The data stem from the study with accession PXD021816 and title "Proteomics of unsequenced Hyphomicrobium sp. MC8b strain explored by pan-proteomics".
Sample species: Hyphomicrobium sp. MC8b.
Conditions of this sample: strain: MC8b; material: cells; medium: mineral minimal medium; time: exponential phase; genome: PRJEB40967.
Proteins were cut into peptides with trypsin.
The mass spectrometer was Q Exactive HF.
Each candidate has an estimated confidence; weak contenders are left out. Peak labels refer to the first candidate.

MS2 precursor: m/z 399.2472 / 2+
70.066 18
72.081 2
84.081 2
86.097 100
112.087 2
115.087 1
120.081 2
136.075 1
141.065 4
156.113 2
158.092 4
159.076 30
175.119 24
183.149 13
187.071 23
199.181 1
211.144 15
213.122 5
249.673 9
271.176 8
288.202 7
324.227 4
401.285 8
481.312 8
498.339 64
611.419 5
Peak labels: {"immonium L/I": 86.10, "y4": 498.34, "a2": 159.08, "y1": 175.12, "b2": 187.07, "immonium P": 70.07, "int(LP)": 211.14, "int(LP-CO)": 183.15, "y4++": 249.67, "y4-NH3": 481.31, "y2-NH3": 271.18, "y3": 401.29, "y2": 288.20, "y5": 611.42, "int(LPL)": 324.23, "y1-NH3": 158.09, "immonium R-NH3": 112.09}
Proposed peptide: DALPLLR (99%)
PTMs: none | Chemical formula: C36H64N10O10 | Calculated mass: 796.4807 Da | Error: -1.1 ppm | Share of listed intensity explained: 94% | Bond coverage: 5 of 6 | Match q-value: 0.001 | Precursor neutral mass: 796.480 Da | Residues the ladder does not order: D1-A2